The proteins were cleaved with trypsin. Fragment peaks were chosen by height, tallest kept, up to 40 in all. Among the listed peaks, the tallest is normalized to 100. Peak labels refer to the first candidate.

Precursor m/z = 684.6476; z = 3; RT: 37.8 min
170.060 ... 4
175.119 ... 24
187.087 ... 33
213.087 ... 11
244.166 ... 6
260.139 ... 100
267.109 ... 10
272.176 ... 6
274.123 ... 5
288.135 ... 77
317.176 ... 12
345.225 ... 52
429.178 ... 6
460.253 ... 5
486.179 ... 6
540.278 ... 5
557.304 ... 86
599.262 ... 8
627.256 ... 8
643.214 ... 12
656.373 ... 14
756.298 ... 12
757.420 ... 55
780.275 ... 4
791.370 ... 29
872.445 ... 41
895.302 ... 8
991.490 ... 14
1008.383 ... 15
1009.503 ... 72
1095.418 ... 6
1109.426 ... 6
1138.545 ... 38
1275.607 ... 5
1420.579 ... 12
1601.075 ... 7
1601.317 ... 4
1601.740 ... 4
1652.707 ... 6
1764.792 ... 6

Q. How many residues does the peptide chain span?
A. Length: 17 residues.

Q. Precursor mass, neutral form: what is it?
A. Multiplying (m/z − 1.00728) by 3 gives a neutral mass of 2050.921 Da.

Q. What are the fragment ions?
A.
175.119	y1
213.087	int PD
260.139	a2
267.109	int EH
274.123	int IC[Carbamidomethyl]
288.135	b2
345.225	y3
460.253	y4
540.278	y5-NH3
557.304	y5
656.373	y6
757.420	y7
872.445	y8
991.490	y9-H2O
1009.503	y9
1138.545	y10
1275.607	y11
1764.792	y15

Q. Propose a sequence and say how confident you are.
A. {"TWIC[Carbamidomethyl]SEHEHDTVPDVAR": "secure"}

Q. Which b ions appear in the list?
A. b2.

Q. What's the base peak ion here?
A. The ion a2 gives the peak at m/z 260.139; it corresponds to the first 2 residues (TW), charge 1+, minus CO.